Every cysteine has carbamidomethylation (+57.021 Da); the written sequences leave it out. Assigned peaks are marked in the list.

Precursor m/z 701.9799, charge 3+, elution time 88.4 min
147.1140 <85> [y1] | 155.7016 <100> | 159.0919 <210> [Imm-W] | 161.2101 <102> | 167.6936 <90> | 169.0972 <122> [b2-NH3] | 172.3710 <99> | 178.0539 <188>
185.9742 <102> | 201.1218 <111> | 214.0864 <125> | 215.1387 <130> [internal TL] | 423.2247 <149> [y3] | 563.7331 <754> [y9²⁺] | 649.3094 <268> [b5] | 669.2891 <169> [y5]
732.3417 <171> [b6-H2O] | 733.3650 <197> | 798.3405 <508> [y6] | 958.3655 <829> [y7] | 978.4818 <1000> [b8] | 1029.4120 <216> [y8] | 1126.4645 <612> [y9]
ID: KGNYWTLDPACEDMFEK
Confidence in the match: 99%
PTMs: only the fixed ones; Elemental formula: C93H134N22O30S2; Monoisotopic mass: 2102.9078 Da; Intensity explained: 82%; Source protein: Forkhead box protein L2 (FOXL2, P58012); Organism: Homo sapiens; Precursor neutral mass: 2102.918 Da; Order not fixed by the main ion series: K1-W5, T6-D8, D13-M14, F15-E16

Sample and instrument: The specimen is from Homo sapiens. Sample details: treatment: SP1 motif DNA; method: label-free; reduction/alkylation: DTT and iodoacetamide. Proteins were cut into peptides with trypsin. How were the ions fragmented? By HCD.